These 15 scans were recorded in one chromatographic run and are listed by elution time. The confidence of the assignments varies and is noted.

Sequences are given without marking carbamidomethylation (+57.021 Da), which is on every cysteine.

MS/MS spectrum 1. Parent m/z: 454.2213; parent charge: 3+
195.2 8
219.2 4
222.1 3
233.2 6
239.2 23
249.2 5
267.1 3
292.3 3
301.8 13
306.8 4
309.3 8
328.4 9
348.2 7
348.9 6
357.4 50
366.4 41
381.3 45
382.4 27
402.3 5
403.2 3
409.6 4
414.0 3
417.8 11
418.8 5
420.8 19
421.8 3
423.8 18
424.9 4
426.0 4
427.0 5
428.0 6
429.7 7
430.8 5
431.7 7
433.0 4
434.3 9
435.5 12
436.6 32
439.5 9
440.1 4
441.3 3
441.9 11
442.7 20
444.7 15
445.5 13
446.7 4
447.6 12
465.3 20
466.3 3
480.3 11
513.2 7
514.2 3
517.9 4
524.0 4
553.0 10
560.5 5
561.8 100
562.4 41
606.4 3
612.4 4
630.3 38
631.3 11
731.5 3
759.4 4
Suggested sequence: THYLDEHHFR(+6.02) [firm, 99%]
Precursor error: +0.4 ppm
Interpreted peaks: 328.4 y2, 465.3 y3, 301.8 y4(2+), 731.5 y5, 366.4 y5(2+), 423.8 y6(2+), 480.3 y7(2+), 561.8 y8(2+), 420.8 y9(3+), 239.2 b2, 759.4 b6, 357.4 y5-H2O(2+), 553.0 y8-H2O(2+), 630.3 b5 or y9(2+), 466.3 y3 M+1

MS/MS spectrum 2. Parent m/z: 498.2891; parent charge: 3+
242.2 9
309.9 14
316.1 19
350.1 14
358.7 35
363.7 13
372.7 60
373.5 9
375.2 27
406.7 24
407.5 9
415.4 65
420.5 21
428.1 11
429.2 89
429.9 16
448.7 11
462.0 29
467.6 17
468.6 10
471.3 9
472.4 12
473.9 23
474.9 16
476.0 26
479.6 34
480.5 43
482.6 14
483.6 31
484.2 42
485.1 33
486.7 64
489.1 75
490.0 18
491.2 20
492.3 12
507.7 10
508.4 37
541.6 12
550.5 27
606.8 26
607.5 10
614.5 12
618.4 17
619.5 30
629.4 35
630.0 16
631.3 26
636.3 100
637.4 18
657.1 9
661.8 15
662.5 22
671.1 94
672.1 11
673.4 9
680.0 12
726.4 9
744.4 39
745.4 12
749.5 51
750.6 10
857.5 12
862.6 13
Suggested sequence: TK(+6.02)HEEILQNLQK(+6.02) [firm, 99%]
Precursor error: +0.4 ppm
Interpreted peaks: 508.4 y4, 636.3 y5, 749.5 y6, 375.2 y6(2+), 862.6 y7, 629.4 y10(2+), 631.3 b5, 744.4 b6, 372.7 b6(2+), 857.5 b7, 429.2 b7(2+), 550.5 b9(2+), 606.8 b10(2+), 671.1 b11(2+), 618.4 y5-H2O, 484.2 b4-H2O or b8-H2O(2+), 637.4 y5 M+1, 745.4 b6 M+1, 750.6 y6 M+1

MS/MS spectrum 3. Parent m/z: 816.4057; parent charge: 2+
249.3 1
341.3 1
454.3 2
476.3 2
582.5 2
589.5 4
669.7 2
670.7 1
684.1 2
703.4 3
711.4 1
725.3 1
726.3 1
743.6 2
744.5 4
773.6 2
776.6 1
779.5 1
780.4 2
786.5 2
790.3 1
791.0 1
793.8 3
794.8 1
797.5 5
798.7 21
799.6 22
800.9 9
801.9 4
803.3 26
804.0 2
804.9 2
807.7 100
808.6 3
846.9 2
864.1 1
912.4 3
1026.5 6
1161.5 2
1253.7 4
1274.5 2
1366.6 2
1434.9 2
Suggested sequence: QHLNLNNSEQLCR(+6.02) [firm, 99%]
Precursor error: +1.7 ppm
Interpreted peaks: 454.3 y3, 582.5 y4, 711.4 y5, 798.7 y6, 912.4 y7, 1026.5 y8, 1253.7 y10, 1366.6 y11, 780.4 y6-H2O, 589.5 b5-NH3, 703.4 b6-NH3, 1274.5 b11-NH3, 1434.9 b12-NH3, 807.7 prec-H2O(2+)

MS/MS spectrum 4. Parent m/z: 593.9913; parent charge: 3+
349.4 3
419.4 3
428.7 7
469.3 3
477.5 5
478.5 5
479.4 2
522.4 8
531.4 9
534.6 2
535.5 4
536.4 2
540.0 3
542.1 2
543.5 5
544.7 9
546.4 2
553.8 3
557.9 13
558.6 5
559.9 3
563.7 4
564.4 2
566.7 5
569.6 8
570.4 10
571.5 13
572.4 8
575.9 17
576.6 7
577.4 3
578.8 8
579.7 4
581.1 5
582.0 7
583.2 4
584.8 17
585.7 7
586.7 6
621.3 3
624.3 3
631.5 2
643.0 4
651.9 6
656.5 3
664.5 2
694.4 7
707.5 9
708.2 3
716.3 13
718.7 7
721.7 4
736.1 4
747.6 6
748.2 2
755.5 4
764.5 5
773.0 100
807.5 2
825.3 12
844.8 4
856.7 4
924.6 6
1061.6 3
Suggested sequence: TK(+6.02)LEQLHVMQEQQR(+6.02) [firm, 99%]
Precursor error: +1.2 ppm
Interpreted peaks: 694.4 y5, 825.3 y6, 924.6 y7, 1061.6 y8, 531.4 y8(2+), 651.9 y10(2+), 716.3 y11(2+), 773.0 y12(2+), 349.4 b3, 856.7 b7, 522.4 y8-H2O(2+), 578.8 y9-H2O(2+), 707.5 y11-H2O(2+)

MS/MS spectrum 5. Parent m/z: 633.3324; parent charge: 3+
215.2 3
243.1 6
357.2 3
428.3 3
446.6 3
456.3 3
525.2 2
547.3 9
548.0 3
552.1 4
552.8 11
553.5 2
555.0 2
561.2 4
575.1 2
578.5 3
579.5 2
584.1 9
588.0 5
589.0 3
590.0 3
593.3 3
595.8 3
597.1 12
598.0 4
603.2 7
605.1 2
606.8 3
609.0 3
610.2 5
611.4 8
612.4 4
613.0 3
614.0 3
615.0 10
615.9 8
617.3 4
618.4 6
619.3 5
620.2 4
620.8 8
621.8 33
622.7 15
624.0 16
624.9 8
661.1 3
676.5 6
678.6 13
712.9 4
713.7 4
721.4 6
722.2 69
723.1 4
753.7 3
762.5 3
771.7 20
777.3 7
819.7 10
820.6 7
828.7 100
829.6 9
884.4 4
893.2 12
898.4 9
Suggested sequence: LENVSLSHQLTETQHR(+6.02) [firm, 99%]
Precursor error: +0.2 ppm
Interpreted peaks: 547.3 y4, 777.3 y6, 621.8 y10(2+), 678.6 y11(2+), 722.2 y12(2+), 771.7 y13(2+), 828.7 y14(2+), 893.2 y15(2+), 243.1 b2, 357.2 b3, 456.3 b4

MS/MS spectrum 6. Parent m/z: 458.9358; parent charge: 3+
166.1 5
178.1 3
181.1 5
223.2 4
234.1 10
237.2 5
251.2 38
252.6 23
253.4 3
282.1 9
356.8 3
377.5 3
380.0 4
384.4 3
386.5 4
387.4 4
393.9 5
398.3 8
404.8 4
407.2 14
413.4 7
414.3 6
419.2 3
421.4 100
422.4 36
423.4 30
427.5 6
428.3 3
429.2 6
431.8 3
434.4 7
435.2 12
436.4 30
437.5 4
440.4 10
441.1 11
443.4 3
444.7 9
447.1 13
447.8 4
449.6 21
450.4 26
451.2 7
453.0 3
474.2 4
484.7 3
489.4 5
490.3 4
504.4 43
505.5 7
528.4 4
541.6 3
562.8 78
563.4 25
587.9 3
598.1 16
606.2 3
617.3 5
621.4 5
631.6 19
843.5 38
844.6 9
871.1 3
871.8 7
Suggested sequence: IHFK(+6.02)PELPPER(+6.02) [firm, 99%]
Precursor error: -0.2 ppm
Interpreted peaks: 407.2 y3, 504.4 y4, 252.6 y4(2+), 843.5 y7, 489.4 y8(2+), 562.8 y9(2+), 631.6 y10(2+), 421.4 y10(3+), 251.2 b2, 398.3 b3, 436.4 b7(2+), 598.1 b10(2+), 234.1 b2-NH3, 223.2 a2, 505.5 y4 M+1, 844.6 y7 M+1

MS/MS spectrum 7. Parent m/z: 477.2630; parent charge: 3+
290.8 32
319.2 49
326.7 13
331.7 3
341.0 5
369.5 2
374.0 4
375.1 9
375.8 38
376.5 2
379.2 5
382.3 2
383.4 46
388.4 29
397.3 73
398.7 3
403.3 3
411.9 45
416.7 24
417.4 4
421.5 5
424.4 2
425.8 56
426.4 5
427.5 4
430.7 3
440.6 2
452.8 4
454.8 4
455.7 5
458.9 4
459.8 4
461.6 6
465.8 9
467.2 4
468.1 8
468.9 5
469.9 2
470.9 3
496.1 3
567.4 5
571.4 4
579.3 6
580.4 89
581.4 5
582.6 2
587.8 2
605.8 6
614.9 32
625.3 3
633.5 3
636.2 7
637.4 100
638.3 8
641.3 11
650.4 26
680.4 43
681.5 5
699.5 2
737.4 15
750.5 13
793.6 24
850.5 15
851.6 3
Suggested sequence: STHGLAILGPENSK(+6.02) [good, 90%]
Precursor error: +0.2 ppm
Interpreted peaks: 580.4 y5, 290.8 y5(2+), 637.4 y6, 319.2 y6(2+), 750.5 y7, 375.8 y7(2+), 468.1 y9(2+), 567.4 b6, 680.4 b7, 793.6 b8, 397.3 b8(2+), 850.5 b9, 425.8 b9(2+), 388.4 b8-H2O(2+), 416.7 b9-H2O(2+), 581.4 y5 M+1, 638.3 y6 M+1, 681.5 b7 M+1, 851.6 b9 M+1

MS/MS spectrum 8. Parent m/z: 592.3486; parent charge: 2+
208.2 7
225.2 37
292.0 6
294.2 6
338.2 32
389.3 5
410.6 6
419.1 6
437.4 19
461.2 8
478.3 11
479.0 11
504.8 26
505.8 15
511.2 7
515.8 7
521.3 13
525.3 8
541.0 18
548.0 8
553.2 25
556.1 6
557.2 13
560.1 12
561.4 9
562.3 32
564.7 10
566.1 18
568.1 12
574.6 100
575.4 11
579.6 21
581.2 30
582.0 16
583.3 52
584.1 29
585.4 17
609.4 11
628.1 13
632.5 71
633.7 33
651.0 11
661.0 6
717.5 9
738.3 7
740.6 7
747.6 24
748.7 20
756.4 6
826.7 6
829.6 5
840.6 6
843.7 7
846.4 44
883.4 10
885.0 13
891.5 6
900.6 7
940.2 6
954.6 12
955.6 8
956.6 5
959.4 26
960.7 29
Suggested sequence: SHLVDPQILR(+6.02) [firm, 99%]
Precursor error: +0.9 ppm
Interpreted peaks: 632.5 y5, 747.6 y6, 225.2 b2, 338.2 b3, 437.4 b4, 829.6 y7-NH3, 208.2 b2-NH3, 583.3 prec-H2O(2+), 633.7 y5 M+1

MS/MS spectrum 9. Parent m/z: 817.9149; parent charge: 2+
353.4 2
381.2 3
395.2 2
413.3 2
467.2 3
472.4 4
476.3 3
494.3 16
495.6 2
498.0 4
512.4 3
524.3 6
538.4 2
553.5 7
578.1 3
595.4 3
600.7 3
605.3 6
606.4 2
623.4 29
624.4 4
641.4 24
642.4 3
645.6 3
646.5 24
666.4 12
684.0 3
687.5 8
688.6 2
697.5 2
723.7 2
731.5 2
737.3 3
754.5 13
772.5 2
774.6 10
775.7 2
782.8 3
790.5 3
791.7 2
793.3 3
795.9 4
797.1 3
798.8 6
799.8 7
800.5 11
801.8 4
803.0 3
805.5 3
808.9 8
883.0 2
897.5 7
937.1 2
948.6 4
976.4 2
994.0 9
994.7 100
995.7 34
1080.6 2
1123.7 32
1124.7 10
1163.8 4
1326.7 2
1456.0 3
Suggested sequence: GPSGGGVEPPLSQYQR(+6.02) [firm, 99%]
Precursor error: -0.2 ppm
Interpreted peaks: 472.4 y3, 687.5 y5, 800.5 y6, 897.5 y7, 994.7 y8, 498.0 y8(2+), 1123.7 y9, 697.5 y13(2+), 413.3 b6, 512.4 b7, 641.4 b8, 948.6 b11, 1326.7 b14, 395.2 b6-H2O, 494.3 b7-H2O, 623.4 b8-H2O, 624.4 b8-H2O M+1, 642.4 b8 M+1, 688.6 y5 M+1, 995.7 y8 M+1, 1124.7 y9 M+1

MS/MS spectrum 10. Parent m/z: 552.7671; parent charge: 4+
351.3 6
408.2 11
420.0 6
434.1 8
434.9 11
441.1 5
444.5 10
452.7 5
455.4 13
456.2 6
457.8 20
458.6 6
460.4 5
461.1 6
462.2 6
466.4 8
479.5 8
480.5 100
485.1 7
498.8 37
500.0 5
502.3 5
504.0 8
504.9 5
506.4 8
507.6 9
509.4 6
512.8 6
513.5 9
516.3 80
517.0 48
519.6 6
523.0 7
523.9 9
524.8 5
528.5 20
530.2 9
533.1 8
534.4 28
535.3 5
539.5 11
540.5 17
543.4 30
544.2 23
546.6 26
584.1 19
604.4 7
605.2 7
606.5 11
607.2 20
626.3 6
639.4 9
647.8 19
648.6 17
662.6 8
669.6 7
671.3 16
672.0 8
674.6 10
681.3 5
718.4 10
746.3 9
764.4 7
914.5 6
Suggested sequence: DAHHYGWEVAQPVQHNWK(+6.02) [firm, 99%]
Precursor error: +0.0 ppm
Interpreted peaks: 718.4 y5, 914.5 y7, 457.8 y7(2+), 607.2 y10(2+), 671.3 y11(2+), 764.4 y12(2+), 461.1 b4, 681.3 b6, 434.1 b7(2+), 498.8 b8(2+), 584.1 b10(2+), 647.8 b11(2+), 746.3 b13(2+), 539.5 b9-H2O(2+)

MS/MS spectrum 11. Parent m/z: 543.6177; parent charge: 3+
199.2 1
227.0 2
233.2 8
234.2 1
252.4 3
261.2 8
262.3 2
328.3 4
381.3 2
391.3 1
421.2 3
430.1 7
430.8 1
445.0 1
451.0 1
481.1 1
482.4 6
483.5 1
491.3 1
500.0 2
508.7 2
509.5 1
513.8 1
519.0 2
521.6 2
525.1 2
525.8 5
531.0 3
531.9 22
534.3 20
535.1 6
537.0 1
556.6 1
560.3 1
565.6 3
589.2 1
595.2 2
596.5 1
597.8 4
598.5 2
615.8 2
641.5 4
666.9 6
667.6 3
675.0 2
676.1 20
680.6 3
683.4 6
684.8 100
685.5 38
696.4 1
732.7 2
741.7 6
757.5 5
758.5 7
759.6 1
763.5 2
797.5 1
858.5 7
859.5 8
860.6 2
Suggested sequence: FLSSPHYTTLTEAR(+6.02) [firm, 99%]
Precursor error: +0.7 ppm
Interpreted peaks: 482.4 y4, 595.2 y5, 597.8 y10(2+), 684.8 y12(2+), 741.7 y13(2+), 261.2 b2, 676.1 y12-H2O(2+), 233.2 a2, 483.5 y4 M+1

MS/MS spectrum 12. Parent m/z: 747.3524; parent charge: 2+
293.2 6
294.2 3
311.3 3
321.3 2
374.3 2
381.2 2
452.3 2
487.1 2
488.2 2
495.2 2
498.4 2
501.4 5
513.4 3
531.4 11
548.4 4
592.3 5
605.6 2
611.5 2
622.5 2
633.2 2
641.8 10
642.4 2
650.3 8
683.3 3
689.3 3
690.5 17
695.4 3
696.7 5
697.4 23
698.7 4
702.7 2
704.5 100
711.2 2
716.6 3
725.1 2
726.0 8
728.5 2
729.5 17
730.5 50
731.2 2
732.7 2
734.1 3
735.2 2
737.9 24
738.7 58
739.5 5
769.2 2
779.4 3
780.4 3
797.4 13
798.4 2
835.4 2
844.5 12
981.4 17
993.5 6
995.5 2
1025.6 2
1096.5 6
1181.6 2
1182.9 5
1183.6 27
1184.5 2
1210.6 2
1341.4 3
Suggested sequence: NPVSDHFPVGCMK(+6.02) [firm, 99%]
Precursor error: +0.3 ppm
Interpreted peaks: 501.4 y4, 697.4 y6, 844.5 y7, 981.4 y8, 1096.5 y9, 1183.6 y10, 592.3 y10(2+), 641.8 y11(2+), 690.5 y12(2+), 311.3 b3, 650.3 b6, 797.4 b7, 993.5 b9, 1210.6 b11, 1341.4 b12, 293.2 b3-H2O, 381.2 b4-NH3, 495.2 b5-H2O, 779.4 b7-H2O, 738.7 prec-H2O(2+), 798.4 b7 M+1, 1184.5 y10 M+1

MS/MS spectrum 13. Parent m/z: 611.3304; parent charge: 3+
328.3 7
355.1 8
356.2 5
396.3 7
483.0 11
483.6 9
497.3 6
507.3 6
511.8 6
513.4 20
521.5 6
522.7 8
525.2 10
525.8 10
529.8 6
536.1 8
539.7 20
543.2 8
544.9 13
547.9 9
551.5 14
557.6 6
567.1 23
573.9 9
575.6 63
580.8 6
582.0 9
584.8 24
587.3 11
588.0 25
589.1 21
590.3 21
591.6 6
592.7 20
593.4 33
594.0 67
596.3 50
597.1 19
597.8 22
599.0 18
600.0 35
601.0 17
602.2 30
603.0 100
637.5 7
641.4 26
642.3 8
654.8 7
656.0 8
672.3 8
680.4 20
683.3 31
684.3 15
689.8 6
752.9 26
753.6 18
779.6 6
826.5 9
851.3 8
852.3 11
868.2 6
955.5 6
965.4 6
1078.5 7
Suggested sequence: APGEQTVPALNLQNAFR(+6.02) [good, 90%]
Precursor error: +0.5 ppm
Interpreted peaks: 328.3 y2, 513.4 y4, 641.4 y5, 575.6 y10(2+), 355.1 b4, 683.3 b7, 1078.5 b11, 596.3 b12(2+), 752.9 b15(2+), 826.5 b16(2+), 642.3 y5 M+1, 684.3 b7 M+1

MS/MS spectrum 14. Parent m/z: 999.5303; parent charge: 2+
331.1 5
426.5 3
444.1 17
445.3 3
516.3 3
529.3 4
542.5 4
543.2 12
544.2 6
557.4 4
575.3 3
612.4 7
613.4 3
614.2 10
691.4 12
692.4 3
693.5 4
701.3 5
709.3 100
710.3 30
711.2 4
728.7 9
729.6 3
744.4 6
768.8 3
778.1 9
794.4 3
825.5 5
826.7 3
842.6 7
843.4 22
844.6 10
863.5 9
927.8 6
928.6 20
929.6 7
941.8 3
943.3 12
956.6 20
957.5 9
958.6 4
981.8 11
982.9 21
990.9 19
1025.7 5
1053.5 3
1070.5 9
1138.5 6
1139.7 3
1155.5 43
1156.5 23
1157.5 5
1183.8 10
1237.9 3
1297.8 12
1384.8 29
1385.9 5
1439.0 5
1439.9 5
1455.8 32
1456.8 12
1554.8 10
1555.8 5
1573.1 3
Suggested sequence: unknown

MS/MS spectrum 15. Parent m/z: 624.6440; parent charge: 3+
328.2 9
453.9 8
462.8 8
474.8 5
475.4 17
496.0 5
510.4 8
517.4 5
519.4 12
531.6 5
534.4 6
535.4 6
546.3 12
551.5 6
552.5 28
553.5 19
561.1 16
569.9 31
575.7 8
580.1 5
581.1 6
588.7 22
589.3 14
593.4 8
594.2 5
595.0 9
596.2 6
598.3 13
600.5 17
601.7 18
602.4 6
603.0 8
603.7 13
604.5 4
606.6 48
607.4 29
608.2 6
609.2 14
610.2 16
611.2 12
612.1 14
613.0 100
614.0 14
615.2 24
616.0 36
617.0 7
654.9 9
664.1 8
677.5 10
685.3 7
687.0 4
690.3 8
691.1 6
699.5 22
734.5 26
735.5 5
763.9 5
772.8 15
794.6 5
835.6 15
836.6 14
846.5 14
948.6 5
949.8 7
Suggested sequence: QHQAGSDSLLTGMAFFR(+6.02) [firm, 99%]
Precursor error: +0.5 ppm
Interpreted peaks: 328.2 y2, 475.4 y3, 546.3 y4, 677.5 y5, 734.5 y6, 835.6 y7, 948.6 y8, 474.8 y8(2+), 531.6 y9(2+), 609.2 b6, 462.8 b9(2+), 519.4 b10(2+), 569.9 b11(2+), 598.3 b12(2+), 664.1 b13(2+), 699.5 b14(2+), 846.5 b16(2+), 510.4 b10-H2O(2+), 561.1 b11-H2O(2+), 654.9 b13-H2O(2+), 735.5 y6 M+1

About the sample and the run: Derived from Mus musculus. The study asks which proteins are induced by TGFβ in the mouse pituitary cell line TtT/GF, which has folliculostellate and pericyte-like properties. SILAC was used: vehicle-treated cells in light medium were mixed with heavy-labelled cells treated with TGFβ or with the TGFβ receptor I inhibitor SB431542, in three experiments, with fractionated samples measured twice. Recorded for this sample: strain: TtT/GF; material: cultured cells; silac mix: vehicle (light) and TGFβ (heavy); fraction: fraction 14. The proteins had been digested by trypsin. Acquisition instrument: LTQ Orbitrap. Fragments were measured at unit resolution, so match them within 0.5 m/z.